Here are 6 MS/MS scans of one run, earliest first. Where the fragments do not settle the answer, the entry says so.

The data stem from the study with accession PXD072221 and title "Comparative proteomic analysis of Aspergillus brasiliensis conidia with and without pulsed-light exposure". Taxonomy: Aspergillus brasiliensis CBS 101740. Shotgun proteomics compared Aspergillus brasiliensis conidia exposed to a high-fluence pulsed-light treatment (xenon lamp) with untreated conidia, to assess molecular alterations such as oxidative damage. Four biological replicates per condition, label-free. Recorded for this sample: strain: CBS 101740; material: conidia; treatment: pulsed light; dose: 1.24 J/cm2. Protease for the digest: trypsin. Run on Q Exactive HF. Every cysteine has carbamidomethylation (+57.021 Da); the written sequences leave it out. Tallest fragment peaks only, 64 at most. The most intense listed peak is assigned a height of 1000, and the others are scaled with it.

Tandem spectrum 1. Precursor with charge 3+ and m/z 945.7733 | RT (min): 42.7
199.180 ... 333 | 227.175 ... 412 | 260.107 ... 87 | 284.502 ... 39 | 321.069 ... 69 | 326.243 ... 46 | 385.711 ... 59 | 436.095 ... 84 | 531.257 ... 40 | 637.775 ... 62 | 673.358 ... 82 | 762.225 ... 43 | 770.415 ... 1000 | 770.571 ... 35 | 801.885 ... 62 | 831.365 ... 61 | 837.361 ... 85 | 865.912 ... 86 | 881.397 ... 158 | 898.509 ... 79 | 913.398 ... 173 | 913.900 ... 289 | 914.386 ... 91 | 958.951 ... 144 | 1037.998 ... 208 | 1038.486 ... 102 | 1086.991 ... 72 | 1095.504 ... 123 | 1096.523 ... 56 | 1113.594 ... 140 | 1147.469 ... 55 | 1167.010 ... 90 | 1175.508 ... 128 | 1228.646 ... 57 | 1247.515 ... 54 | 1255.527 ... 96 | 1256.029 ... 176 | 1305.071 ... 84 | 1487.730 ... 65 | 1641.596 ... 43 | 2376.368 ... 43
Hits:
* LIVCCDGTWQDSTADSQKPPSNVTR	99%
Precursor error: +0.6 ppm
Bond coverage: 14 of 24
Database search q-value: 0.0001
Source protein: T6SS Phospholipase effector Tle1-like catalytic domain-containing protein (ASPBRDRAFT_167625, A0A1L9V2E8)
Marked peaks:
199.180 ... 333 = a_2 | 227.175 ... 412 = b_2 | 260.107 ... 87 = int. VC | 284.502 ... 39 = unknown | 321.069 ... 69 = int. CC | 326.243 ... 46 = b_3 | 385.711 ... 59 = y_7++ | 436.095 ... 84 = int. CCD | 531.257 ... 40 = unknown | 637.775 ... 62 = unknown | 673.358 ... 82 = y_6 | 762.225 ... 43 = unknown | 770.415 ... 1000 = y_7 | 770.571 ... 35 = unknown | 801.885 ... 62 = y_15++ | 831.365 ... 61 = unknown | 837.361 ... 85 = y_22+++ | 865.912 ... 86 = y_16++ | 881.397 ... 158 = unknown | 898.509 ... 79 = y_8 | 913.398 ... 173 = unknown | 913.900 ... 289 = unknown | 914.386 ... 91 = unknown | 958.951 ... 144 = y_17++ | 1037.998 ... 208 = y_19++ | 1038.486 ... 102 = unknown | 1086.991 ... 72 = y_20-NH3++ | 1095.504 ... 123 = y_20++ | 1096.523 ... 56 = unknown | 1113.594 ... 140 = y_10 | 1147.469 ... 55 = unknown | 1167.010 ... 90 = y_21-NH3++ | 1175.508 ... 128 = y_21++ | 1228.646 ... 57 = y_11 | 1247.515 ... 54 = unknown | 1255.527 ... 96 = y_22++ | 1256.029 ... 176 = y_22++ 13C | 1305.071 ... 84 = y_23++ | 1487.730 ... 65 = y_14 | 1641.596 ... 43 = unknown | 2376.368 ... 43 = unknown

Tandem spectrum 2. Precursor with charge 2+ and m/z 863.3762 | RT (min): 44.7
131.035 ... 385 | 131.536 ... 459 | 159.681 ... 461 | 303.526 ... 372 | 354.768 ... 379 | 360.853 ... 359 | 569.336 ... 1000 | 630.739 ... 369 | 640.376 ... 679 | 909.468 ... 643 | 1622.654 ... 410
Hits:
* NDDNDGWGPDAPPVTR	60%
* another sequence or form	40%
Marked peaks:
131.035 ... 385 = unknown | 131.536 ... 459 = unknown | 159.681 ... 461 = unknown | 303.526 ... 372 = unknown | 354.768 ... 379 = unknown | 360.853 ... 359 = unknown | 569.336 ... 1000 = y_5 | 630.739 ... 369 = unknown | 640.376 ... 679 = y_6 | 909.468 ... 643 = y_9 | 1622.654 ... 410 = unknown

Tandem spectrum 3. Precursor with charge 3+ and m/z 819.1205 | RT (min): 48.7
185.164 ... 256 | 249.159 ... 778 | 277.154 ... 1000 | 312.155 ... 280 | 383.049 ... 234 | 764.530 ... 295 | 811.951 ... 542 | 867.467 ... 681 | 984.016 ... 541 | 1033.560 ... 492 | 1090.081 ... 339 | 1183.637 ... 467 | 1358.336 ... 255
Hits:
* YLIVTDQPVDKPLKIEETTPR	60%
* another sequence or form	40%
Marked peaks:
185.164 ... 256 = unknown | 249.159 ... 778 = a_2 | 277.154 ... 1000 = b_2 | 312.155 ... 280 = int. PVD | 383.049 ... 234 = unknown | 764.530 ... 295 = unknown | 811.951 ... 542 = y_14++ | 867.467 ... 681 = y_15-NH3++ | 984.016 ... 541 = y_17++ | 1033.560 ... 492 = y_18++ | 1090.081 ... 339 = y_19++ | 1183.637 ... 467 = y_10 | 1358.336 ... 255 = unknown

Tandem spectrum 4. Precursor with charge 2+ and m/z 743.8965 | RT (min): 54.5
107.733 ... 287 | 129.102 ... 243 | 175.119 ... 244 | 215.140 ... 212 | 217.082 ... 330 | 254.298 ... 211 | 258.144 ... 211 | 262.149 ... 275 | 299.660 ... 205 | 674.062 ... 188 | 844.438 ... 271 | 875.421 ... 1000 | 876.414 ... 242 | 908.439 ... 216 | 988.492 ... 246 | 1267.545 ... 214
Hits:
* GALTGVLPNVSTDSR	90%
Precursor error: -0.2 ppm
Bond coverage: 4 of 14
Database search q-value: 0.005
Source protein: FMN hydroxy acid dehydrogenase domain-containing protein (ASPBRDRAFT_678440, A0A1L9UE76)
Marked peaks:
107.733 ... 287 = unknown | 129.102 ... 243 = unknown | 175.119 ... 244 = y_1 | 215.140 ... 212 = unknown | 217.082 ... 330 = unknown | 254.298 ... 211 = unknown | 258.144 ... 211 = int. TGV | 262.149 ... 275 = y_2 | 299.660 ... 205 = unknown | 674.062 ... 188 = unknown | 844.438 ... 271 = unknown | 875.421 ... 1000 = y_8 | 876.414 ... 242 = unknown | 908.439 ... 216 = unknown | 988.492 ... 246 = y_9 | 1267.545 ... 214 = unknown

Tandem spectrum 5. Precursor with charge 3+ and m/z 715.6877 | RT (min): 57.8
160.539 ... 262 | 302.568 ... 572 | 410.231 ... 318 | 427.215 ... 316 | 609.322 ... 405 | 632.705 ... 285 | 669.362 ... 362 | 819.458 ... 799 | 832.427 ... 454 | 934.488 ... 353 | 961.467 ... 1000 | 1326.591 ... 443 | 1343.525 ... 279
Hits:
* VVRQEGYEYSDPITDFVK	90%
Precursor error: -0.6 ppm
Bond coverage: 6 of 17
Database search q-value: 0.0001
Source protein: Eukaryotic translation initiation factor 3 subunit E (INT6, A0A1L9UX28)
Marked peaks:
160.539 ... 262 = unknown | 302.568 ... 572 = unknown | 410.231 ... 318 = y_7++ | 427.215 ... 316 = int. DPIT | 609.322 ... 405 = y_5 | 632.705 ... 285 = unknown | 669.362 ... 362 = b_6 | 819.458 ... 799 = y_7 | 832.427 ... 454 = b_7 | 934.488 ... 353 = y_8 | 961.467 ... 1000 = b_8 | 1326.591 ... 443 = b_11 | 1343.525 ... 279 = unknown

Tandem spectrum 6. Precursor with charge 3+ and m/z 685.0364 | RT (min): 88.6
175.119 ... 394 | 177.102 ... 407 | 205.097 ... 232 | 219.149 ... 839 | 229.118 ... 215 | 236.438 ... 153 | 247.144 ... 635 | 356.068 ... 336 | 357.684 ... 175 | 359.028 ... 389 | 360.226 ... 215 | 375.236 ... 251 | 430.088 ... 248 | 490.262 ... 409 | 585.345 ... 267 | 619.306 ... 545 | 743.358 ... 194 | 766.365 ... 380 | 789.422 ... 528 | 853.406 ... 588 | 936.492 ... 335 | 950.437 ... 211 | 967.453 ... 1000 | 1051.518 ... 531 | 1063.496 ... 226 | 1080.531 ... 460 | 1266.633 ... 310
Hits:
* FVLLGSAVSVLNSFEDLSR	99%
Precursor error: -0.9 ppm
Bond coverage: 10 of 18
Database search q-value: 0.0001
Source protein: NAD-dependent epimerase/dehydratase domain-containing protein (ASPBRDRAFT_666527, A0A1L9U3A9)
Marked peaks:
175.119 ... 394 = y_1 | 177.102 ... 407 = unknown | 205.097 ... 232 = unknown | 219.149 ... 839 = a_2 | 229.118 ... 215 = int. DL | 236.438 ... 153 = unknown | 247.144 ... 635 = b_2 | 356.068 ... 336 = unknown | 357.684 ... 175 = unknown | 359.028 ... 389 = unknown | 360.226 ... 215 = b_3 | 375.236 ... 251 = y_3 | 430.088 ... 248 = unknown | 490.262 ... 409 = y_4 | 585.345 ... 267 = unknown | 619.306 ... 545 = y_5 | 743.358 ... 194 = unknown | 766.365 ... 380 = unknown | 789.422 ... 528 = unknown | 853.406 ... 588 = y_7 | 936.492 ... 335 = unknown | 950.437 ... 211 = unknown | 967.453 ... 1000 = y_8 | 1051.518 ... 531 = unknown | 1063.496 ... 226 = y_9-NH3 | 1080.531 ... 460 = y_9 | 1266.633 ... 310 = y_11